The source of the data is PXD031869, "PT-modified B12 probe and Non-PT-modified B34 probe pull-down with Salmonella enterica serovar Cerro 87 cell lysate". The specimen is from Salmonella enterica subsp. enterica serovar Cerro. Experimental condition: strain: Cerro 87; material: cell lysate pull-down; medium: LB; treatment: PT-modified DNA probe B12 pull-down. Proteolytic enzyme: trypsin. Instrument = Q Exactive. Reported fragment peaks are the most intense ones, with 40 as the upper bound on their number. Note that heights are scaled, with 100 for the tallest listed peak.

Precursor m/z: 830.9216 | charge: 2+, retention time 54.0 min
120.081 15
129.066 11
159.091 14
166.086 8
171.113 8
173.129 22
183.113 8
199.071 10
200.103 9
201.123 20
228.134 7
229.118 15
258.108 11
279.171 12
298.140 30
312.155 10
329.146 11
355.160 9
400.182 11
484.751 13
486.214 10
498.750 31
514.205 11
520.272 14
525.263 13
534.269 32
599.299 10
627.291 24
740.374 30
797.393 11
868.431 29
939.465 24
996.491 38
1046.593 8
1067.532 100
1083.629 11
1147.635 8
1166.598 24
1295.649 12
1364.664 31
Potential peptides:
#1 SMTGHLLGAAGAVESIF | 99%
Chemical formula: C73H117N19O23S
Calculated monoisotopic mass: 1659.8290 Da
Error: -0.2 ppm
Intensity explained: 79%
Measured neutral mass: 1659.829 Da
Specificity: one end was not made by the enzyme
Residues the ladder does not order: S1-H5
Peak assignments:
| m/z | ion |
|---|---|
| 120.081 | immonium F |
| 129.066 | internal GA |
| 166.086 | y1+ |
| 171.113 | internal LG |
| 173.129 | internal SI-CO |
| 183.113 | internal SI-H2O |
| 200.103 | internal GAA |
| 201.123 | internal SI |
| 228.134 | internal GAV |
| 229.118 | internal VE |
| 279.171 | y2+ |
| 486.214 | a5+ |
| 498.750 | b11++ |
| 514.205 | b5+ |
| 525.263 | b12-H2O++ |
| 534.269 | b12++ |
| 599.299 | a6+ |
| 627.291 | b6+ |
| 740.374 | b7+ |
| 797.393 | b8+ |
| 868.431 | b9+ |
| 939.465 | b10+ |
| 996.491 | b11+ |
| 1067.532 | b12+ |
| 1147.635 | y12+ |
| 1166.598 | b13+ |
| 1295.649 | b14+ |
| 1364.664 | b15-H2O+ |